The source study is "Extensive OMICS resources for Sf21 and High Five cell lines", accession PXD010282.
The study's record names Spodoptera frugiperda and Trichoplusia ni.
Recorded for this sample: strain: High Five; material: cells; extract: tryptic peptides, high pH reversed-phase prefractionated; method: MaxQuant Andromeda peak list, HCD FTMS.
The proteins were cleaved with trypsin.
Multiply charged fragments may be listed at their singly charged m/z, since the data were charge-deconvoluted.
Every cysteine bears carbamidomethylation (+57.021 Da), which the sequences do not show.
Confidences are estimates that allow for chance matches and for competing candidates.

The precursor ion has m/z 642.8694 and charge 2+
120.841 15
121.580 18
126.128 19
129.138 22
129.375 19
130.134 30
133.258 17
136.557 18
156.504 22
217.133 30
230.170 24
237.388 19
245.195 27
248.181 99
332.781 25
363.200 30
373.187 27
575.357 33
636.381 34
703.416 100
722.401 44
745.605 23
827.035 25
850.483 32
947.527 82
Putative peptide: (pyro)-QILPFQVLSTR
Confidence: 99%
Chemical formula: C60H97N15O16
Calculated monoisotopic mass: 1283.7238 Da
Mass error: +0.4 ppm
Backbone bonds with an ion: 5 of 10
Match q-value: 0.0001
Residues whose order the peaks leave open: Q1-L3, V7-L8, S9-R11
Explained peaks:
  363.200 y(3)
  373.187 internal-PFQ
  575.357 y(5)
  703.416 y(6)
  850.483 y(7)
  947.527 y(8)